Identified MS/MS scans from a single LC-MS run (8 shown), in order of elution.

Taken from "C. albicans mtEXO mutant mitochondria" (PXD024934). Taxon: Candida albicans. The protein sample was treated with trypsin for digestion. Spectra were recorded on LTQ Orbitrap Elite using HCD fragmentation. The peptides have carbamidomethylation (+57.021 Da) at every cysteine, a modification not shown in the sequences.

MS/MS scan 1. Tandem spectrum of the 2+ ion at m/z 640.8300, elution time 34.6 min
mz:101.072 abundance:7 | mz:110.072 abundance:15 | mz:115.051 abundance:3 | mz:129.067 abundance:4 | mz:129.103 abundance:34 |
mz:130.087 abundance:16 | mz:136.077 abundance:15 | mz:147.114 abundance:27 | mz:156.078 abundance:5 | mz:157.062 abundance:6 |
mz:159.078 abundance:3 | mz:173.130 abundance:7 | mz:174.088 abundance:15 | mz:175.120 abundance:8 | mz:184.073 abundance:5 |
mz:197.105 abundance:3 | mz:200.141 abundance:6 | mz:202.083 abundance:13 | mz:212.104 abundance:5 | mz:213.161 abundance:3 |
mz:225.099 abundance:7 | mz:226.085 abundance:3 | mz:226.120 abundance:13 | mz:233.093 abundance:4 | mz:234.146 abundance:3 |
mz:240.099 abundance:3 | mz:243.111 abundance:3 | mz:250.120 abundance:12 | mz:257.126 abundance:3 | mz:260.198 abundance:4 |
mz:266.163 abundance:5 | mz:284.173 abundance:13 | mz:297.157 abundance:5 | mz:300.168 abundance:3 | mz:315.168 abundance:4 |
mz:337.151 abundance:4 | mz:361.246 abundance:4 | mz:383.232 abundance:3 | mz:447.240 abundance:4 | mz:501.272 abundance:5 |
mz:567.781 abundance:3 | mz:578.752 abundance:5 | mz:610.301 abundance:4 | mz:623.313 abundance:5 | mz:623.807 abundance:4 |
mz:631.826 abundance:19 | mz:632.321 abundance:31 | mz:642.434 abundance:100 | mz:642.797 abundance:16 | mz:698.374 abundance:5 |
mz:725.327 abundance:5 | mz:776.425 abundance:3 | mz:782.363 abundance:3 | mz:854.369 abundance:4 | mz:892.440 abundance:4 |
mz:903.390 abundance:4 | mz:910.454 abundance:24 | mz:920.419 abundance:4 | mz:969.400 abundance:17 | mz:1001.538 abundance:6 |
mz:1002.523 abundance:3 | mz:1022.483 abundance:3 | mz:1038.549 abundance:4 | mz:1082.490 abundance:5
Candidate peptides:
1. QNKPDSLDTLK, carrying a sodium ion in place of a proton (+21.982 Da) at an undetermined site | 0.90
Explained peaks: 129.103 = y(1)-H2O, 632.321 = precursor-NH3++, 147.114 = y(1), 910.454 = y(8), 631.826 = precursor-H2O++, 130.087 = y(1)-NH3, 101.072 = a(1), 225.099 = b(2)-H2O, 698.374 = y(6), 260.198 = y(2), 892.440 = y(8)-H2O, 361.246 = y(3), 1038.549 = y(9), 920.419 = b(8), 903.390 = b(8)-NH3, 567.781 = b(10)++, 243.111 = b(2), 226.085 = b(2)-NH3

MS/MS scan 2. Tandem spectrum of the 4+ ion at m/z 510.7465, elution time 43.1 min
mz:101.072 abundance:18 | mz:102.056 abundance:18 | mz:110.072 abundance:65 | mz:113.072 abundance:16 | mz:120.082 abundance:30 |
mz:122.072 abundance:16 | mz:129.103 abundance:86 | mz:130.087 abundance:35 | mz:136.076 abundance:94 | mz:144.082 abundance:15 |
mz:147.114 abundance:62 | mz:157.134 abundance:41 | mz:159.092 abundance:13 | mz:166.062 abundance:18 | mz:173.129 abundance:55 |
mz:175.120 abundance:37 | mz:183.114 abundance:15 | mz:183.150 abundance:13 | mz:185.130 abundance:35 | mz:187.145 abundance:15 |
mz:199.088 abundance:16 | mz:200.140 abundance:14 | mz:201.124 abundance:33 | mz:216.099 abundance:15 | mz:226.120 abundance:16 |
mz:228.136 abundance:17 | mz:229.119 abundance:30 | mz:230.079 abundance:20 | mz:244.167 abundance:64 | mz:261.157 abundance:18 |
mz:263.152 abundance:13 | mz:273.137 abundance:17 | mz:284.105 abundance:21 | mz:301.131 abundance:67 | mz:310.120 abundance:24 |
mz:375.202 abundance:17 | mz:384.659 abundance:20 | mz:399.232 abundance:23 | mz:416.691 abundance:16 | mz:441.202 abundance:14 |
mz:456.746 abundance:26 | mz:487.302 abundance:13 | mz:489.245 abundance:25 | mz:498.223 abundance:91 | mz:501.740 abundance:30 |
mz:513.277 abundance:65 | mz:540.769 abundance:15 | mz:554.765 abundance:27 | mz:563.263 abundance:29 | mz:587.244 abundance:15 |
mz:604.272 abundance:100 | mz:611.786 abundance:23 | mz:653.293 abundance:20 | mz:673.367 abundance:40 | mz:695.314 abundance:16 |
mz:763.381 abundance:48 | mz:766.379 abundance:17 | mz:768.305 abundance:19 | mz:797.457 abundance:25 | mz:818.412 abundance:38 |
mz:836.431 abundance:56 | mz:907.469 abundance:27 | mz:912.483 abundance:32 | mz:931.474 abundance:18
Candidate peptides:
1. YHSQDHININTIDNNNK | 0.99
Formula: C85H130N28O31
Calculated mass: 2038.9457 Da
Bonds covered: 11 of 16
Explained peaks: 604.272 = y(5), 136.076 = immonium Y, 498.223 = b(8)++, 129.103 = y(1)-H2O, 301.131 = b(2), 110.072 = immonium H, 147.114 = y(1), 818.412 = y(7), 130.087 = y(1)-NH3, 554.765 = b(9)++, 489.245 = y(4), 611.786 = b(10)++, 384.659 = b(6)++, 768.305 = b(6), 101.072 = immonium Q, 261.157 = y(2), 375.202 = y(3), 273.137 = a(2), 587.244 = y(5)-NH3, 441.202 = b(7)++

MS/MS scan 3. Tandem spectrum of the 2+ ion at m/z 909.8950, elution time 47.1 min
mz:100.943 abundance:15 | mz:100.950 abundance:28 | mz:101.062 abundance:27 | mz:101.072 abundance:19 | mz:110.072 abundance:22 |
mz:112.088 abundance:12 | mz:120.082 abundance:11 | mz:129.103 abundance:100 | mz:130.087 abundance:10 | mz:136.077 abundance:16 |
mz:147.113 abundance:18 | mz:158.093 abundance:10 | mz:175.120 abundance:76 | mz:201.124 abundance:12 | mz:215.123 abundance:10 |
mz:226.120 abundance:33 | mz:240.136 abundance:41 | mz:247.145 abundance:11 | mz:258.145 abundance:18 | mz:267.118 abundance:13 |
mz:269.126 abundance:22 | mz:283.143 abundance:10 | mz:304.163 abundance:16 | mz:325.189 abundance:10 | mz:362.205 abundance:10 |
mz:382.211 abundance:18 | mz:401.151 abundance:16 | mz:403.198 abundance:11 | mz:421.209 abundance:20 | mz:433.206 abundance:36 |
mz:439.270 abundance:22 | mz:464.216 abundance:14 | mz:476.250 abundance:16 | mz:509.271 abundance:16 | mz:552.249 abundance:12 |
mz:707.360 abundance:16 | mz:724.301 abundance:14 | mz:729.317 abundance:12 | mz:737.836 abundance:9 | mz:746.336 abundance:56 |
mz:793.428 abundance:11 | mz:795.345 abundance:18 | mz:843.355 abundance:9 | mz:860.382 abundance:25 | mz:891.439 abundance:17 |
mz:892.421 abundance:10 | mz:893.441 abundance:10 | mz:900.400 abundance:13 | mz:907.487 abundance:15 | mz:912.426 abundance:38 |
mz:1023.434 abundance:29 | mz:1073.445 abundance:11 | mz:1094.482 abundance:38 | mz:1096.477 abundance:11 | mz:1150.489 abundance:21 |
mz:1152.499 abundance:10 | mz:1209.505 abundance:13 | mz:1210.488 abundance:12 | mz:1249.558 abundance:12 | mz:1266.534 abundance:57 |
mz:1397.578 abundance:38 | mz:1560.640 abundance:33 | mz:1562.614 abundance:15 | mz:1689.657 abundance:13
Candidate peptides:
1. KEYMGDAYNPTDEER selected as M+1 | 0.99
Formula: C76H112N20O30S
Calculated mass: 1816.7574 Da
Bonds covered: 12 of 14
Explained peaks: 175.120 = y(1), 1266.534 = y(11), 746.336 = y(6), 240.136 = b(2)-H2O, 1397.578 = y(12), 1094.482 = y(9), 433.206 = y(3), 1560.640 = y(13), 1023.434 = y(8), 860.382 = y(7), 421.209 = b(3), 795.345 = b(7), 258.145 = b(2), 304.163 = y(2), 136.077 = immonium Y, 724.301 = b(6), 900.400 = precursor-H2O++, 1209.505 = y(10), 1689.657 = y(14), 112.088 = immonium R-NH3, 729.317 = y(6)-NH3, 552.249 = b(4), 403.198 = b(3)-H2O, 158.093 = y(1)-NH3, 843.355 = y(7)-NH3

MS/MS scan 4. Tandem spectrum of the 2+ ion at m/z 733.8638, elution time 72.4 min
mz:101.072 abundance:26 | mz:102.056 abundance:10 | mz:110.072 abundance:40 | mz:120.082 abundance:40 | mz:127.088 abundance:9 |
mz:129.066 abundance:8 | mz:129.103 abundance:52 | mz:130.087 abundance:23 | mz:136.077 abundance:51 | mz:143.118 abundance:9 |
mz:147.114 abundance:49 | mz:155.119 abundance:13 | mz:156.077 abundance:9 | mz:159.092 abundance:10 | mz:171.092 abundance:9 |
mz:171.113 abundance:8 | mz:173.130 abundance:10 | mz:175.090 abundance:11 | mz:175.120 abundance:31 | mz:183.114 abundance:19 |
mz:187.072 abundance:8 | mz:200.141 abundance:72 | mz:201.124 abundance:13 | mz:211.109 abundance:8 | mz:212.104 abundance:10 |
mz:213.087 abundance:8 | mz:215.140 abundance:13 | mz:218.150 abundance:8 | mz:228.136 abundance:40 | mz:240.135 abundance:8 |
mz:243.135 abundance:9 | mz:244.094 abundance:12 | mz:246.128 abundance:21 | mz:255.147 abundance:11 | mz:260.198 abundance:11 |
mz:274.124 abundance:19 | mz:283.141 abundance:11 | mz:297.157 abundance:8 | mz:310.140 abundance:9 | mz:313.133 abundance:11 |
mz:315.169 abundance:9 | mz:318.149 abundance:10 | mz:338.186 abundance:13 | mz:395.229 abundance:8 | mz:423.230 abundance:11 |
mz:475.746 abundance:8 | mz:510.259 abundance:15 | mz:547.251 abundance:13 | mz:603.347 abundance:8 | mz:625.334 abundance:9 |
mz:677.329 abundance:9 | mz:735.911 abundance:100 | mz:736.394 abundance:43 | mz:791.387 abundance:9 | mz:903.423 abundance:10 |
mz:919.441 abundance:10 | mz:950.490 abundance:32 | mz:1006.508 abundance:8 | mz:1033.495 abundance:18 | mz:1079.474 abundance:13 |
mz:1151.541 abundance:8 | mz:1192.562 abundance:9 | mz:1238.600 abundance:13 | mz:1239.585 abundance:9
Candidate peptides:
1. NLSSNPETIDFTK selected as M+1 | 0.98
Formula: C63H100N16O24
Calculated mass: 1464.7096 Da
Bonds covered: 6 of 12
Explained peaks: 200.141 = a(2), 129.103 = y(1)-H2O, 147.114 = y(1), 120.082 = immonium F, 228.136 = b(2), 950.490 = y(8), 130.087 = y(1)-NH3, 510.259 = y(4), 1238.600 = y(11), 102.056 = immonium E, 315.169 = b(3), 211.109 = b(2)-NH3, 395.229 = y(3), 297.157 = b(3)-H2O, 475.746 = y(8)++

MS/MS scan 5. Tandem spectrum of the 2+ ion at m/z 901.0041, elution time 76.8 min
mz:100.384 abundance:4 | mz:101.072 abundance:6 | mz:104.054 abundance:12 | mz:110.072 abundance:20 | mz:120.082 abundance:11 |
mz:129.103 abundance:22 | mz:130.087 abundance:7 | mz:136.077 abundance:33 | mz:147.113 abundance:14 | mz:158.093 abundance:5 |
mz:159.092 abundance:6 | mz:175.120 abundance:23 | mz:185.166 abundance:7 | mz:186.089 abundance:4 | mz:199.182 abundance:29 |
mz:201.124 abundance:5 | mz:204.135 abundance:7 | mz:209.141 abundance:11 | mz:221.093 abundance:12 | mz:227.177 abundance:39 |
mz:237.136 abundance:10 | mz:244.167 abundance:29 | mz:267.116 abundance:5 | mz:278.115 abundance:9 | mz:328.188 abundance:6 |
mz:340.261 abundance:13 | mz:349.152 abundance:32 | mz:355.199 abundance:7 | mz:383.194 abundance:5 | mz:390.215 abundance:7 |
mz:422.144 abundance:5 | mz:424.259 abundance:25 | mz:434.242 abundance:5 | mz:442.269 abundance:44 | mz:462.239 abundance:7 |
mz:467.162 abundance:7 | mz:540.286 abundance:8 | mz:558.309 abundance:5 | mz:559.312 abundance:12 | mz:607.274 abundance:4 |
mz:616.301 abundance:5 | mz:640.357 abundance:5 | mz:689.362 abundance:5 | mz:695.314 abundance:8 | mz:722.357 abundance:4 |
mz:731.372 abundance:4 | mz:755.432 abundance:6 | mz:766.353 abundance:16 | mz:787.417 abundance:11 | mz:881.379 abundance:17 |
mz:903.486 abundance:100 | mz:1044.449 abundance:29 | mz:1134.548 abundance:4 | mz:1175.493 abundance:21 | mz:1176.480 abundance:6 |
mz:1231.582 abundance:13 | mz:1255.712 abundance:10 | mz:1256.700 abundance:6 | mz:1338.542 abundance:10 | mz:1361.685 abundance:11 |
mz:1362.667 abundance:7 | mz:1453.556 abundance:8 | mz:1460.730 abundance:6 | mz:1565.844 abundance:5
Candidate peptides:
1. IILVDINDKKEEWGK selected as M+1 | 0.90
Formula: C82H134N20O25
Calculated mass: 1798.9829 Da
Bonds covered: 6 of 14
Explained peaks: 227.177 = b(2), 199.182 = a(2), 129.103 = y(1)-H2O, 147.113 = y(1), 340.261 = b(3), 787.417 = y(13)++, 1361.685 = y(11), 204.135 = y(2), 130.087 = y(1)-NH3, 390.215 = y(3), 159.092 = immonium W, 722.357 = y(12)-NH3++

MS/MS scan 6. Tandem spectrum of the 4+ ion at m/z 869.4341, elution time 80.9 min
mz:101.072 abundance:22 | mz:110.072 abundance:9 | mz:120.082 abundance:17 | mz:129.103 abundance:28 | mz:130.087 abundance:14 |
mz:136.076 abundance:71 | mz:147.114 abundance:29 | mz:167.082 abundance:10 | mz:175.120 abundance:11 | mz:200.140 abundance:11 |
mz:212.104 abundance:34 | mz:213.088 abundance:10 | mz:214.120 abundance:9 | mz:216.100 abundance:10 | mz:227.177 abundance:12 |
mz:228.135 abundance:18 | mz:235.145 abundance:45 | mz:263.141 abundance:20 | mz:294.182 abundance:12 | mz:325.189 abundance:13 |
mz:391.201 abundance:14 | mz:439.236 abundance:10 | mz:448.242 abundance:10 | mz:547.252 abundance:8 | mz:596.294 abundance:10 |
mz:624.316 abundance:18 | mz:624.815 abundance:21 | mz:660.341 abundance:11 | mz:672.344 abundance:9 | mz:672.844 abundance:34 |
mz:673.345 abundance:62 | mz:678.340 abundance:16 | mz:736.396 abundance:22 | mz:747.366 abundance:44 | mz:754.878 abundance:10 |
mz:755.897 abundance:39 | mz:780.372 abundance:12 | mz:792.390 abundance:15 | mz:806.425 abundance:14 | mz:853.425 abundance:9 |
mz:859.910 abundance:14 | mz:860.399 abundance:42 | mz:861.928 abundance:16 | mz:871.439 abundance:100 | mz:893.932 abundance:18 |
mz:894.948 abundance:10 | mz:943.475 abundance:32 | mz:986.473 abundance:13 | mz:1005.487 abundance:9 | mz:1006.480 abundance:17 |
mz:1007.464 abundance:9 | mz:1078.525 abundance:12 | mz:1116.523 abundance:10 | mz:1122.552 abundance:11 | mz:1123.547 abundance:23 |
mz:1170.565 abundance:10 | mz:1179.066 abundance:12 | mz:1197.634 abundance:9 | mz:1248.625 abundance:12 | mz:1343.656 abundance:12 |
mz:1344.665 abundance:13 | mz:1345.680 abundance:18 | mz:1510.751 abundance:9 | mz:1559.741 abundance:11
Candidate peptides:
1. YVQSSINPNINSGNVVNLSEGEVDHKTESVDK selected as M+2 | 0.85
Formula: C146H234N42O56
Calculated mass: 3471.6754 Da
Bonds covered: 13 of 31
Explained peaks: 871.439 = b(8)-H2O, 136.076 = immonium Y, 235.145 = a(2), 212.104 = int(NP), 943.475 = y(8), 147.114 = y(1), 129.103 = y(1)-H2O, 101.072 = immonium Q, 263.141 = b(2), 228.135 = int(VQ), 893.932 = y(16)++, 678.340 = b(6), 792.390 = b(7), 130.087 = y(1)-NH3, 806.425 = y(7), 391.201 = b(3), 325.189 = int(INP), 986.473 = b(9)-NH3, 1344.665 = y(12) 13C, 1179.066 = y(22)++, 780.372 = y(14)++, 1078.525 = y(20)++, 1343.656 = y(12), 660.341 = b(6)-H2O, 1559.741 = y(14), 200.140 = int(VQ-CO), 439.236 = int(INPN), 596.294 = y(16)+++, 1170.565 = y(22)-NH3++, 448.242 = y(4), 216.100 = int(QS), 110.072 = immonium H, 214.120 = int(NV), 547.252 = b(5)-H2O

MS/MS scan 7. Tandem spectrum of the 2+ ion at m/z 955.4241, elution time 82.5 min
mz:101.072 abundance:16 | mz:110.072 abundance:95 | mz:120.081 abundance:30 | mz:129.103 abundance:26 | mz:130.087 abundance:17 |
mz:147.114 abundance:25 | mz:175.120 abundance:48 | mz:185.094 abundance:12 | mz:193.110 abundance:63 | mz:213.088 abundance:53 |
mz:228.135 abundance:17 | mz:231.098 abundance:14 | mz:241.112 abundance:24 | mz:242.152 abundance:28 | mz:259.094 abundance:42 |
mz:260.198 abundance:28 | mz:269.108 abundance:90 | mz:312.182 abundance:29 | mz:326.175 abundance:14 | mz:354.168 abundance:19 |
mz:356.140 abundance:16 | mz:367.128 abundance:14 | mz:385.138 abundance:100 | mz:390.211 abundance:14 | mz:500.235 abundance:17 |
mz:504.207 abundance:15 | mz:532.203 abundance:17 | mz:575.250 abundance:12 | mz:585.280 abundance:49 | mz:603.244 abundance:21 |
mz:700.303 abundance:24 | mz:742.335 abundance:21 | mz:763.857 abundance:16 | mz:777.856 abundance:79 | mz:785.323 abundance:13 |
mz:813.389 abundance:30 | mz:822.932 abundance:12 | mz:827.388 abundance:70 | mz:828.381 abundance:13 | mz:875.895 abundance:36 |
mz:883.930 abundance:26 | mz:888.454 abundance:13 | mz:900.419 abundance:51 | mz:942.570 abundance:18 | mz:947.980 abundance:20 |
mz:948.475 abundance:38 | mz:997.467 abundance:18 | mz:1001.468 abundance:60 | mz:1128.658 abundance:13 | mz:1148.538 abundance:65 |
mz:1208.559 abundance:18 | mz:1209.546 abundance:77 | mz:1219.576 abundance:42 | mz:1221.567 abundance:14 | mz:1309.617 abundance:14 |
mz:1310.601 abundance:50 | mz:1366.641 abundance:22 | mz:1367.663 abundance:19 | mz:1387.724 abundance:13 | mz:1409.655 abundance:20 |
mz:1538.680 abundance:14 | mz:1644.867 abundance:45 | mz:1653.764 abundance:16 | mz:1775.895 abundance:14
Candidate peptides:
1. SAPDGDFAFTSLDSGEHR selected as M+1 | 0.99
Formula: C81H117N23O31
Calculated mass: 1907.8286 Da
Bonds covered: 12 of 17
Explained peaks: 385.138 = int(PDGD), 110.072 = immonium H, 1209.546 = b(12), 1148.538 = y(10), 1001.468 = y(9), 900.419 = y(8), 585.280 = y(5), 175.120 = y(1), 1219.576 = y(11), 875.895 = y(16)++, 120.081 = immonium F, 813.389 = y(7), 312.182 = y(2), 700.303 = y(6), 1366.641 = y(12), 603.244 = int(PDGDFA), 532.203 = int(PDGDF), 228.135 = a(3), 1538.680 = y(14)

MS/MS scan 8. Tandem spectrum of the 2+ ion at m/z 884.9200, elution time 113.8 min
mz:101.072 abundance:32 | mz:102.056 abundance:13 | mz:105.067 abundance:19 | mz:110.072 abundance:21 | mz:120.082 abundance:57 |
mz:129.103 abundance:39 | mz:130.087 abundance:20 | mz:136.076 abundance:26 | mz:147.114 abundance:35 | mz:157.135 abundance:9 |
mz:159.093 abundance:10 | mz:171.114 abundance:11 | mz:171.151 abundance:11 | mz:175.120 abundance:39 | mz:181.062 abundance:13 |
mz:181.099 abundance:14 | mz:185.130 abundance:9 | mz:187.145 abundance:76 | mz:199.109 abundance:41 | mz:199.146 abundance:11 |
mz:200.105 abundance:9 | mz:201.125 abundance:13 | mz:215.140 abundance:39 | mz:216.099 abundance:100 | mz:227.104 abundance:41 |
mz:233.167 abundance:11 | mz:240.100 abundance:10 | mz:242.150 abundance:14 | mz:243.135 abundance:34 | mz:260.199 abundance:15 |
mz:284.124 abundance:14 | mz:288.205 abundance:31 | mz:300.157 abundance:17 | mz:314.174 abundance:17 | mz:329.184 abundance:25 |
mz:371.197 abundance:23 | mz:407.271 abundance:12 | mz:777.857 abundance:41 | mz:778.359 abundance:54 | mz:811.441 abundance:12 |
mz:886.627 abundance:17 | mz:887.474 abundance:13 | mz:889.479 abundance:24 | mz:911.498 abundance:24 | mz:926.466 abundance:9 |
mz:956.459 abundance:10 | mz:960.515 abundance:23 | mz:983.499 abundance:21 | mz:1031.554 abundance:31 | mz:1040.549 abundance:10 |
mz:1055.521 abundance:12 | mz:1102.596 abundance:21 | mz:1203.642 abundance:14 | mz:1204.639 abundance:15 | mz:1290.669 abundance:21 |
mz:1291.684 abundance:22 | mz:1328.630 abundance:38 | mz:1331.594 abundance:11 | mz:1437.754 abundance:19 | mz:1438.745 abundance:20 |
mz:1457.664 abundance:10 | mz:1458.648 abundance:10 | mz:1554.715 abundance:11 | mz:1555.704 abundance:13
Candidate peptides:
1. TLPEGSEEDFQEFLK | 0.99
Formula: C79H117N17O29
Calculated mass: 1767.8203 Da
Bonds covered: 8 of 14
Explained peaks: 187.145 = a(2), 120.082 = immonium F, 778.359 = y(13)++ 13C, 777.857 = y(13)++, 129.103 = y(1)-H2O, 215.140 = b(2), 147.114 = y(1), 101.072 = immonium Q, 130.087 = y(1)-NH3, 260.199 = y(2), 284.124 = int(PEG), 102.056 = immonium E, 1055.521 = y(8), 407.271 = y(3), 811.441 = y(6), 1554.715 = y(13), 1457.664 = y(12), 926.466 = y(7)